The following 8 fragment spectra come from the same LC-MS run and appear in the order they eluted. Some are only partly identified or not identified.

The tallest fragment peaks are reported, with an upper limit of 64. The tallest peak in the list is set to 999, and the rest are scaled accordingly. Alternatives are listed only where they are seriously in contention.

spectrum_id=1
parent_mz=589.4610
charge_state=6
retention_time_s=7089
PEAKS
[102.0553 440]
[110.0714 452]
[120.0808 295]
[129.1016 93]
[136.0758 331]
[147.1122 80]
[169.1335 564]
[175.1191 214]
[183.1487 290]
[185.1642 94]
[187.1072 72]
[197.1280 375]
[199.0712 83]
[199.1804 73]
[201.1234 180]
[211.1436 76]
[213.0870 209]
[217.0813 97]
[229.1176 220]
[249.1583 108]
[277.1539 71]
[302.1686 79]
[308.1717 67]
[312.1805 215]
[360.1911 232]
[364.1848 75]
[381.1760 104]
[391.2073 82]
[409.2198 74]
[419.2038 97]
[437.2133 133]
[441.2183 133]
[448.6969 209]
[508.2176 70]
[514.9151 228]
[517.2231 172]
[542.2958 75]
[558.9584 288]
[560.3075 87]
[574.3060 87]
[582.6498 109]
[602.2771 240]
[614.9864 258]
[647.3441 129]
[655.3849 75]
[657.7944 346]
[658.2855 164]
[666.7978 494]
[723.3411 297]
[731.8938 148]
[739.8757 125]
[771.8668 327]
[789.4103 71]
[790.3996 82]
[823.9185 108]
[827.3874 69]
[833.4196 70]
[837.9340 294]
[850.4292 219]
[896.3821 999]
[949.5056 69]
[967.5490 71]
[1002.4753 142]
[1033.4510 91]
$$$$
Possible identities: {"PVYISLPHFLHASPDVSEPIEGLHPNEDEHR": "90%"}
Modified residues: none
Error: +0.1 ppm
Bonds covered: 14 of 30
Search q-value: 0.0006
Assignments:
175.1191 y1
312.1805 y2
441.2183 y3
896.3821 y7
448.6969 y7 2+
1033.4510 y8
517.2231 y8 2+
602.2771 y10 2+
666.7978 y11 2+
723.3411 y12 2+
771.8668 y13 2+
514.9151 y13 3+
197.1280 b2
360.1911 b3
560.3075 b5
731.8938 b13 2+
837.9340 b15 2+
558.9584 b15 3+
508.2176 y8-H2O 2+
657.7944 y11-H2O 2+
658.2855 y11-NH3 2+
827.3874 y14-H2O 2+
542.2958 b5-H2O
655.3849 b6-H2O
169.1335 a2
183.1487 internal LP-CO
187.1072 internal VS
199.0712 internal SE-H2O
201.1234 internal IS
211.1436 internal LP
213.0870 internal PD
217.0813 internal SE
249.1583 internal YI-CO
277.1539 internal YI
308.1717 internal GLH
364.1848 internal YIS
409.2198 internal LHAS
437.2133 internal EGLH
102.0553 immonium E
110.0714 immonium H
120.0808 immonium F
136.0758 immonium Y

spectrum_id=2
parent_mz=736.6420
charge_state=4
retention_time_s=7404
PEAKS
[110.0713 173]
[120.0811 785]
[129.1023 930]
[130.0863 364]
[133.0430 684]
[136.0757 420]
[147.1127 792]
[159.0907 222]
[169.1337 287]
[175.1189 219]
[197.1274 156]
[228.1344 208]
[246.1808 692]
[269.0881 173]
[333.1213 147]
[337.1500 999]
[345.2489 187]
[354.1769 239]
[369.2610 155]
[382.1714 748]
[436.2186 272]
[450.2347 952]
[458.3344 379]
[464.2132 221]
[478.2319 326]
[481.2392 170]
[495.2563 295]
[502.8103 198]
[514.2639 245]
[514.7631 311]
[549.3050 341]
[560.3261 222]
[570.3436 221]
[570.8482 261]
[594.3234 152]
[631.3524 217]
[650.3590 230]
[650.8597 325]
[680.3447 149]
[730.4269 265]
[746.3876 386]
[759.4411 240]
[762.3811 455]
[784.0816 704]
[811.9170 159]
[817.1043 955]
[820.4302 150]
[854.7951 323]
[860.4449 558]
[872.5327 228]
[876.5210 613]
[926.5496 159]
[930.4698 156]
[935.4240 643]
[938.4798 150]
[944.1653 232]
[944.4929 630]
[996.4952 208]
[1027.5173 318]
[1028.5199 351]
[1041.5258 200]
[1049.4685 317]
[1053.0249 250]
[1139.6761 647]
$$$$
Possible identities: {"ID[-18.0106]GNLVIRPYTPVSSDDDKGFVDLVVK": "85%"}
Modified residues: dehydration on D2
Error: -0.0 ppm
Bonds covered: 15 of 26
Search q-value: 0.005
Assignments:
147.1127 y1
246.1808 y2
345.2489 y3
458.3344 y4
876.5210 y8
502.8103 y9 2+
560.3261 y10 2+
762.3811 y14 2+
811.9170 y15 2+
860.4449 y16 2+
746.3876 y20 3+
784.0816 y21 3+
817.1043 y22 3+
854.7951 y23 3+
944.1653 y26 3+
382.1714 b4
495.2563 b5
594.3234 b6
129.1023 y1-H2O
130.0863 y1-NH3
478.2319 b5-NH3
354.1769 a4
169.1337 internal PV-CO
197.1274 internal PV
228.1344 internal NL
269.0881 internal D[-18.0106]GN
369.2610 internal VIR
120.0811 immonium F
136.0757 immonium Y
944.4929 y26 3+ isotope

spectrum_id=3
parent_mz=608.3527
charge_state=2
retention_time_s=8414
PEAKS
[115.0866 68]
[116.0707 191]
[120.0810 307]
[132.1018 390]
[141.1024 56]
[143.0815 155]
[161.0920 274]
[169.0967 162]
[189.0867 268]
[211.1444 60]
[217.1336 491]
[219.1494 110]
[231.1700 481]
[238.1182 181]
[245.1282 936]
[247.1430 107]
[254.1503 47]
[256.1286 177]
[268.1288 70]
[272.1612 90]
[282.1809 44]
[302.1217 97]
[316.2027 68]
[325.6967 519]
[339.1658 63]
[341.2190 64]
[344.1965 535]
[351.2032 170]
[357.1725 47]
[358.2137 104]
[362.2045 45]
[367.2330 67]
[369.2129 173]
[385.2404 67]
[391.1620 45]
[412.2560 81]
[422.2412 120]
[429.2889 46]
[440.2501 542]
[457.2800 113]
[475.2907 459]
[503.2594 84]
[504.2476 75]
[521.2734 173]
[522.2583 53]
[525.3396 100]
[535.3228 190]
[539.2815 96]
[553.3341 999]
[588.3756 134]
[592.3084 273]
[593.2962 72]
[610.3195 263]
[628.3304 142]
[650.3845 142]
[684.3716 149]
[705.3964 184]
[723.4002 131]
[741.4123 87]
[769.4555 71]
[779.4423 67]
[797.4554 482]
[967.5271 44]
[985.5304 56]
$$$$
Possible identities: {"STPASLALPFVL": "99%"}
Modified residues: none
Error: -0.2 ppm
Bonds covered: 6 of 11
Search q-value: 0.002
Assignments:
132.1018 y1
231.1700 y2
475.2907 y4
588.3756 y5
189.0867 b2
357.1725 b4
628.3304 b7
741.4123 b8
985.5304 b10
457.2800 y4-H2O
268.1288 b3-H2O
339.1658 b4-H2O
539.2815 b6-H2O
610.3195 b7-H2O
723.4002 b8-H2O
967.5271 b10-H2O
161.0920 a2
238.1182 internal PAS-H2O
254.1503 internal ASL-H2O
256.1286 internal PAS
272.1612 internal ASL
282.1809 internal ALP
344.1965 internal PFV
358.2137 internal LPF
369.2129 internal PASL
440.2501 internal PASLA
553.3341 internal PASLAL
120.0810 immonium F

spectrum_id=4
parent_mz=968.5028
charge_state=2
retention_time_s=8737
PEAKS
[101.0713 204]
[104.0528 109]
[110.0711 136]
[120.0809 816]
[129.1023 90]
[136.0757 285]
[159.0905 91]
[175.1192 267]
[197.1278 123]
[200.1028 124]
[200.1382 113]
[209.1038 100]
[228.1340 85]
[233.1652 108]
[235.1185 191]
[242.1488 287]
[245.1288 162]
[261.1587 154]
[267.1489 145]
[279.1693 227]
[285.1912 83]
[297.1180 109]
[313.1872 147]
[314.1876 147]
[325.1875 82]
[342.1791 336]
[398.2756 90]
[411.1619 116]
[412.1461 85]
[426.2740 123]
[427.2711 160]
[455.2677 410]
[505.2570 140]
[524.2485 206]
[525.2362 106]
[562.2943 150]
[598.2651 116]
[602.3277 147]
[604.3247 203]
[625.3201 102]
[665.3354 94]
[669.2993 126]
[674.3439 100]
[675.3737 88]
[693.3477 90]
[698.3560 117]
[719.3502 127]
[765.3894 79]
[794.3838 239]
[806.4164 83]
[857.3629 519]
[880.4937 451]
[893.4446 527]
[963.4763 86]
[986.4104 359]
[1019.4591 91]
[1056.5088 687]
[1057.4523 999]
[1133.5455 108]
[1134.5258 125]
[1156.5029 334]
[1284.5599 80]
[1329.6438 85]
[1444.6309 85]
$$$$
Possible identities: {"AHQNTLEVYPPFLFFL": "85%"}
Modified residues: none
Error: -1.0 ppm
Bonds covered: 6 of 15
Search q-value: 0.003
Assignments:
279.1693 y2
880.4937 y7
209.1038 b2
665.3354 b6
794.3838 b7
893.4446 b8
1056.5088 b9
261.1587 y2-H2O
342.1791 internal PPF
455.2677 internal PPFL
101.0713 immonium Q
110.0711 immonium H
120.0809 immonium F
136.0757 immonium Y

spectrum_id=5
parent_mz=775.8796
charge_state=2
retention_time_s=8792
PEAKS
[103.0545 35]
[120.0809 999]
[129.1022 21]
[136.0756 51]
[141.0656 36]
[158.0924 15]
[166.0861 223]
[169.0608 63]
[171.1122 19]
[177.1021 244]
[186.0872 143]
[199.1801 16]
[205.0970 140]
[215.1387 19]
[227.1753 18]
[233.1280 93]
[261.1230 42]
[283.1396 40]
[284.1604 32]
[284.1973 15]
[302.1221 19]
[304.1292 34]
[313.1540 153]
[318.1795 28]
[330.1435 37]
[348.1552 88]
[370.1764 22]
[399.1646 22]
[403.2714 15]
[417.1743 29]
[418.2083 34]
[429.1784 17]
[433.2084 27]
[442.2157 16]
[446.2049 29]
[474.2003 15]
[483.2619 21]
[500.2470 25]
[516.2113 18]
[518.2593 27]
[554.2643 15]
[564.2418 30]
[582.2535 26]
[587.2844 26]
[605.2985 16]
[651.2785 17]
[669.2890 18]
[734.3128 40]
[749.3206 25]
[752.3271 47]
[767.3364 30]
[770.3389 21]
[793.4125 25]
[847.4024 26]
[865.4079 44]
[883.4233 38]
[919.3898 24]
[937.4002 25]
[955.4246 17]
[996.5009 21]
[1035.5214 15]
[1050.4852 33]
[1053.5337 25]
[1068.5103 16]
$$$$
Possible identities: {"ANPYSSFSTLLGFF": "99%"}
Modified residues: none
Error: -0.4 ppm
Bonds covered: 9 of 13
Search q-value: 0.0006
Assignments:
166.0861 y1
313.1540 y2
370.1764 y3
483.2619 y4
186.0872 b2
283.1396 b3
446.2049 b4
767.3364 b7
955.4246 b9
1068.5103 b10
169.0608 b2-NH3
429.1784 b4-NH3
516.2113 b5-NH3
749.3206 b7-H2O
937.4002 b9-H2O
1050.4852 b10-H2O
158.0924 a2
418.2083 a4
171.1122 internal LG
177.1021 internal GF-CO
199.1801 internal LL-CO
205.0970 internal GF
215.1387 internal TL
227.1753 internal LL
233.1280 internal PY-CO
261.1230 internal PY
284.1973 internal LLG
318.1795 internal LGF
330.1435 internal PYS-H2O
348.1552 internal PYS
582.2535 internal PYSSF
669.2890 internal PYSSFS
120.0809 immonium F
136.0756 immonium Y

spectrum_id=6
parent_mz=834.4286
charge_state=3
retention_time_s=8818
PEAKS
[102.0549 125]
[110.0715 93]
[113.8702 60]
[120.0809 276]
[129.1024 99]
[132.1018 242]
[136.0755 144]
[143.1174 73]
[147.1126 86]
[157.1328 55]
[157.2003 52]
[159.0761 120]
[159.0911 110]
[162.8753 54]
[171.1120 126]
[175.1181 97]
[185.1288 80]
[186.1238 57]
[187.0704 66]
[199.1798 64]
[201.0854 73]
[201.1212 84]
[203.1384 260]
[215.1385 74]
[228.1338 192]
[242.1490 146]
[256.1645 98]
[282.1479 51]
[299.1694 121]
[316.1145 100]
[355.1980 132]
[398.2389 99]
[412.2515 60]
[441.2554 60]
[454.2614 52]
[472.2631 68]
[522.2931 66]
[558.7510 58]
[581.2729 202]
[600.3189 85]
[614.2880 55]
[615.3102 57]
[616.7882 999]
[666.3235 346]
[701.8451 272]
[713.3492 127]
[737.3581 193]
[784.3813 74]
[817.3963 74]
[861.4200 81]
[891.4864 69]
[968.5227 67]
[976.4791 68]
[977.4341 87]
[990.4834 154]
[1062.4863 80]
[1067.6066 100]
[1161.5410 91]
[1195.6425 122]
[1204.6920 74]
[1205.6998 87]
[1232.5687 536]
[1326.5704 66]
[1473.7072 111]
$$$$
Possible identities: {"VAGMLQNFEGNAVAAIAGGLVDAEAL": "90%"}
Modified residues: none
Error: +0.3 ppm
Bonds covered: 11 of 25
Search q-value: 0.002
Assignments:
132.1018 y1
203.1384 y2
171.1120 b2
228.1338 b3
472.2631 b5
600.3189 b6
861.4200 b8
990.4834 b9
1161.5410 b11
1232.5687 b12
1473.7072 b15
185.1288 y2-H2O
143.1174 a2
242.1490 internal AVA
256.1645 internal AAI
299.1694 internal IAGG
316.1145 internal DAE
102.0549 immonium E
120.0809 immonium F

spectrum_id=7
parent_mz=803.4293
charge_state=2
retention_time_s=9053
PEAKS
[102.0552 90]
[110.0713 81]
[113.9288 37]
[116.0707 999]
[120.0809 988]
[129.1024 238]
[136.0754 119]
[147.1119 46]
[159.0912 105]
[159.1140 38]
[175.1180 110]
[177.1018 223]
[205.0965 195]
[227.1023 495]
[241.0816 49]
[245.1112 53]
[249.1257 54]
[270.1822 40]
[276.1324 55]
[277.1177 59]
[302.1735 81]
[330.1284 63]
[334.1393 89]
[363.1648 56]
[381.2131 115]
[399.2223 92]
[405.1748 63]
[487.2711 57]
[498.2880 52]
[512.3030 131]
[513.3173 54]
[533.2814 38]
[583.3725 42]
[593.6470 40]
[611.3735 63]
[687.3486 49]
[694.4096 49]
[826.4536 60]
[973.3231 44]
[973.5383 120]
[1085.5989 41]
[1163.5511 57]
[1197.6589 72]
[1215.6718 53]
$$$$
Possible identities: {"[+27.9949]-LKEIVTNFLAGFEP": "85%", "LK[+27.9949]EIVTNFLAGFEP": "5%"}
Modified residues: formylation on the N-terminus
Error: -0.6 ppm
Bonds covered: 8 of 13
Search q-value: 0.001
Assignments for the leading candidate:
116.0707 y1
245.1112 y2
270.1822 b2
399.2223 b3
512.3030 b4
611.3735 b5
826.4536 b7
973.5383 b8
487.2711 b8 2+
227.1023 y2-H2O
381.2131 b3-H2O
694.4096 b6-H2O
1197.6589 b11-NH3
177.1018 internal GF-CO
205.0965 internal GF
276.1324 internal AGF
277.1177 internal FE
334.1393 internal GFE
363.1648 internal TNF
405.1748 internal AGFE
102.0552 immonium E
120.0809 immonium F

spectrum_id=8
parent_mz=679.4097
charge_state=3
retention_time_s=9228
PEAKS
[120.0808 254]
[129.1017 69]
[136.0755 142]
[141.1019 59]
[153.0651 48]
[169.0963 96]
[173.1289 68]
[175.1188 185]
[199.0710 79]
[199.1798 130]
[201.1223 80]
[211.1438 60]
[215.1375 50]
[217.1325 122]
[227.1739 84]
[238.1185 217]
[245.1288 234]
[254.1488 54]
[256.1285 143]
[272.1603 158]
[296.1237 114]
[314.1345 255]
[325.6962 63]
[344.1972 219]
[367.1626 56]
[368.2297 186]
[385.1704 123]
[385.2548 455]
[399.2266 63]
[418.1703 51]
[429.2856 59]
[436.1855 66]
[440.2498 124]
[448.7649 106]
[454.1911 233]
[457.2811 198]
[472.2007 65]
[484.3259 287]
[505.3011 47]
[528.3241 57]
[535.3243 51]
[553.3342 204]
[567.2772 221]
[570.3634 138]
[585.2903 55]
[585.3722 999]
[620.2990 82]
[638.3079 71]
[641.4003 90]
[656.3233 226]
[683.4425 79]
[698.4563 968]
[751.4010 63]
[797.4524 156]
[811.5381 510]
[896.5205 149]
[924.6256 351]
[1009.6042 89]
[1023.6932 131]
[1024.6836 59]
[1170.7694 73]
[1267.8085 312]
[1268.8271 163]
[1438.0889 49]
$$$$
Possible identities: {"[+27.9949]-STPASLALPFVLILTVPLR": "80%", "S[+27.9949]TPASLALPFVLILTVPLR": "5%"}
Assignments for the leading candidate:
175.1188 y1
385.2548 y3
484.3259 y4
585.3722 y5
698.4563 y6
811.5381 y7
924.6256 y8
1023.6932 y9
1170.7694 y10
1267.8085 y11
314.1345 b3
385.1704 b4
472.2007 b5
585.2903 b6
656.3233 b7
368.2297 y3-NH3
199.0710 b2-H2O
296.1237 b3-H2O
367.1626 b4-H2O
454.1911 b5-H2O
567.2772 b6-H2O
638.3079 b7-H2O
751.4010 b8-H2O
141.1019 internal PA-CO
169.0963 internal PA
173.1289 internal SL-CO
199.1798 internal LI-CO
201.1223 internal SL
211.1438 internal LP
215.1375 internal LT
217.1325 internal PF-CO
227.1739 internal LI
238.1185 internal PAS-H2O
245.1288 internal PF
254.1488 internal ASL-H2O
256.1285 internal PAS
272.1603 internal ASL
344.1972 internal PFV
440.2498 internal PASLA
457.2811 internal LPFV
553.3342 internal PASLAL
570.3634 internal PFVLI
120.0808 immonium F

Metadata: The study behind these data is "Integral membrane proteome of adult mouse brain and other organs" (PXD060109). The sample derives from Mus musculus. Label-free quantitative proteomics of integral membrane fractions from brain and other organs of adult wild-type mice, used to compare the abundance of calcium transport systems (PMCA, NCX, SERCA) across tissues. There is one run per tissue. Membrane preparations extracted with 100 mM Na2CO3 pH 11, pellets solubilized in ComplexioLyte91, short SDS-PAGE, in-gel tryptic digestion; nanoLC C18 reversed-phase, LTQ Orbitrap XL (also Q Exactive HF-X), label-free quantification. Sample details: genotype: wild type; material: spleen; extract: integral membrane fraction (carbonate-extracted); time: adult. Cleavage enzyme: trypsin.